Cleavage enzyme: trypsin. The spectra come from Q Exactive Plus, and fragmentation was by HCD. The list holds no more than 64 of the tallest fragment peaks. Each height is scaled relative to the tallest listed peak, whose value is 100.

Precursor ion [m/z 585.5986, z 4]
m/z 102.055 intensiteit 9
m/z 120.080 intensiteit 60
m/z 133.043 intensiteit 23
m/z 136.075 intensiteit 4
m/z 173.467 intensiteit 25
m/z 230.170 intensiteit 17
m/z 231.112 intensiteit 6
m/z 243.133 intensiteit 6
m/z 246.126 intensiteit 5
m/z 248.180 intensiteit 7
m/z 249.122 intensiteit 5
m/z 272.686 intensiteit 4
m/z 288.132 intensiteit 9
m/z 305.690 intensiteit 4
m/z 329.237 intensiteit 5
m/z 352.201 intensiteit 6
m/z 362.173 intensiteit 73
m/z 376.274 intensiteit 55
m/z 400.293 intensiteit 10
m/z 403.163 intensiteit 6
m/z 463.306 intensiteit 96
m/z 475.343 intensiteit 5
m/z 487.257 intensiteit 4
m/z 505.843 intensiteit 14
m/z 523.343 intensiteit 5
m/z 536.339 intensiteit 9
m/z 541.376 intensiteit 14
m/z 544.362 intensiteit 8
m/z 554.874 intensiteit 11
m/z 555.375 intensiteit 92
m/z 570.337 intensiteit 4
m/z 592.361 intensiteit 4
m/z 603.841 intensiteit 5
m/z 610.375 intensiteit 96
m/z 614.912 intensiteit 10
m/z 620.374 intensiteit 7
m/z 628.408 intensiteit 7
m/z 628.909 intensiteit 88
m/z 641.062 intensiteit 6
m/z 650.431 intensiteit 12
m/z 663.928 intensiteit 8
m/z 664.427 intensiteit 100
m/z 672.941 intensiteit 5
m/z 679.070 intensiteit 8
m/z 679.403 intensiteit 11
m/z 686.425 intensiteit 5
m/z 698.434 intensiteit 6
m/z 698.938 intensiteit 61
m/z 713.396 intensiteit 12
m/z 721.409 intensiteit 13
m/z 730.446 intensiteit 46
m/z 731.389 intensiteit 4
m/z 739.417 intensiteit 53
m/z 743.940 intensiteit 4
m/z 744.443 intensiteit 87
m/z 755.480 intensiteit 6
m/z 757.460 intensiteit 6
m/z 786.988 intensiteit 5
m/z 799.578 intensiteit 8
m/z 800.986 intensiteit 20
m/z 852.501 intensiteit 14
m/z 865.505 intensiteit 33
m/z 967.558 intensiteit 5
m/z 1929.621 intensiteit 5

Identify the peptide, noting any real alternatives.
[TMT6plex]-VLK[TMT6plex]PGGVFAC[Carbamidomethyl]LEFSK[TMT6plex] 0.99

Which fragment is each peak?
mz,ion
664.43,b9^2+
463.31,y2
610.38,y3
555.38,b7^2+
628.91,b8^2+
744.44,b10^2+
120.08,immonium F
376.27,y1
739.42,y4
865.51,b12^2+
133.04,immonium C(cam)
800.99,b11^2+
230.17,cleaved tag
505.84,b6^2+
852.50,y5
721.41,y4-H2O
400.29,b3^2+
102.06,immonium E
799.58,b3
243.13,int(LE)
403.16,int(C[Carbamidomethyl]LE)
329.24,b1
592.36,y3-H2O
305.69,y3^2+

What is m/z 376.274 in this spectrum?
mz=376.274; ion=y1; description=the last residue (K), charge 1+